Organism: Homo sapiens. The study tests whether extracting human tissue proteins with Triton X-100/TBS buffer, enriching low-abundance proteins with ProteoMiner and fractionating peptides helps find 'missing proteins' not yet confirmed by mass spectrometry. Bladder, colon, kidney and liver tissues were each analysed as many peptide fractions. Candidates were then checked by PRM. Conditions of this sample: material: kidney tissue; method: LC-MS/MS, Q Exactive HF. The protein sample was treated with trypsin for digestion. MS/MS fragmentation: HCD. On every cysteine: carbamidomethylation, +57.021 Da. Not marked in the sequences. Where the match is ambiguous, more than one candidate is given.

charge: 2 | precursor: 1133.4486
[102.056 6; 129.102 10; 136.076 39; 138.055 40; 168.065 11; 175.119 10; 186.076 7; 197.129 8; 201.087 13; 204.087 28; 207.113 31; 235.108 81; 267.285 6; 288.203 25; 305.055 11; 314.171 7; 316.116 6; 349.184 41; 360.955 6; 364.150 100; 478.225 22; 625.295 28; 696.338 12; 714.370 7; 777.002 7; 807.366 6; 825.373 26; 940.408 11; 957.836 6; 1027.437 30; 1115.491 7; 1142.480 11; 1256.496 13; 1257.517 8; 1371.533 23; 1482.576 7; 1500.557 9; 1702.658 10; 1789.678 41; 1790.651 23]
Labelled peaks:
y1 +R	175.119
y3 +SS	349.184
y4 +E	478.225
y5 +F	625.295
y6 +A	696.338
y7 +E	825.373
y8 +D	940.408
y9 +S	1027.437
y10 +D	1142.480
y11 +N	1256.496
y12 +D	1371.533
y13 +E	1500.557
y15 +SD	1702.658
y16 +S	1789.678
b2 +YA	235.108
b3 +E	364.150
y7-H2O	807.366
y13-H2O	1482.576
a2	207.113
internal AE	201.087
internal AEI	314.171
internal DEA	316.116
E immonium	102.056
Y immonium	136.076
Proposed peptide: YAEISSDEDNDSDEAFESSR
Chance of being right: 99%
Modified residues: none | Formula: C91H132N24O44 | Error: -0.1 ppm | Explained intensity: 74% | Cleavages seen: 16 of 19 | Organism: Homo sapiens | Neutral mass: 2264.883 Da | Order taken from the database: Y1-A2, S6-D7